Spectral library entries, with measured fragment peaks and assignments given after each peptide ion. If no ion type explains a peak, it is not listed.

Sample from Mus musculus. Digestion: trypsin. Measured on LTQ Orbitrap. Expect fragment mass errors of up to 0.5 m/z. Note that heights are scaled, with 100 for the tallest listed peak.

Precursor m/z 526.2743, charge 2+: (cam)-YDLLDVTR
<peaks>
175.04 2 = y1
193.06 16 = a1
276.13 8 = y2
308.24 8 = a2
336.10 55 = b2
375.38 14 = y3
449.27 30 = b3
450.39 3 = b3 iso1
490.27 59 = y4
491.39 4 = y4 iso1
517.21 20 = parent-H2O^2
562.09 12 = b4
603.44 63 = y5
604.44 4 = y5 iso1
677.38 9 = b5
716.40 100 = y6
717.59 8 = y6 iso1
831.57 17 = y7
832.47 2 = y7 iso1
</peaks>
P(correct): 0.85